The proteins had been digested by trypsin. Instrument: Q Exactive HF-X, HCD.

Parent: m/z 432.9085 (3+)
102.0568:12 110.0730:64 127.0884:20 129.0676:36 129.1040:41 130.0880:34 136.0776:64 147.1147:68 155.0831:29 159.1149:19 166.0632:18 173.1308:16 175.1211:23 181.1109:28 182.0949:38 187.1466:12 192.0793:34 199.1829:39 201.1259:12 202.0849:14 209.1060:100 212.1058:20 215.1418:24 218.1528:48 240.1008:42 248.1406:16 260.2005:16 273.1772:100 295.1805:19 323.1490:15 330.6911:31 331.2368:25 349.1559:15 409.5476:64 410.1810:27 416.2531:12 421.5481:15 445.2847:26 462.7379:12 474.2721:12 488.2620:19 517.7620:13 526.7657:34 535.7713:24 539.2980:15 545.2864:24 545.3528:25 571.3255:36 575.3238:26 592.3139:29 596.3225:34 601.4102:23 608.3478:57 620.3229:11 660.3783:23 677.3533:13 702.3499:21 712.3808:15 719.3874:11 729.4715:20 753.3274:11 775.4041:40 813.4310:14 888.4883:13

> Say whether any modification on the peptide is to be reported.
None to report.

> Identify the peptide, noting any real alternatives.
ILEQTHTVAER - 99%

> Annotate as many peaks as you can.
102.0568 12 imm. E
110.0730 64 imm. H
127.0884 20 none
129.0676 36 none
129.1040 41 none
130.0880 34 none
136.0776 64 none
147.1147 68 none
155.0831 29 none
159.1149 19 none
166.0632 18 none
173.1308 16 none
175.1211 23 y1
181.1109 28 none
182.0949 38 none
187.1466 12 none
192.0793 34 none
199.1829 39 a2
201.1259 12 none
202.0849 14 none
209.1060 100 none
212.1058 20 none
215.1418 24 none
218.1528 48 none
240.1008 42 none
248.1406 16 none
260.2005 16 none
273.1772 100 none
295.1805 19 none
323.1490 15 none
330.6911 31 none
331.2368 25 none
349.1559 15 none
409.5476 64 none
410.1810 27 none
416.2531 12 none
421.5481 15 none
445.2847 26 none
462.7379 12 y8-17^2+
474.2721 12 y4
488.2620 19 none
517.7620 13 none
526.7657 34 y9-18^2+
535.7713 24 y9^2+
539.2980 15 none
545.2864 24 none
545.3528 25 none
571.3255 36 none
575.3238 26 y5
592.3139 29 y10^2+
596.3225 34 none
601.4102 23 none
608.3478 57 none
620.3229 11 none
660.3783 23 none
677.3533 13 none
702.3499 21 none
712.3808 15 y6
719.3874 11 none
729.4715 20 none
753.3274 11 none
775.4041 40 none
813.4310 14 y7
888.4883 13 none

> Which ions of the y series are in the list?
y1, y4, y5, y6, y7, y9 and y10.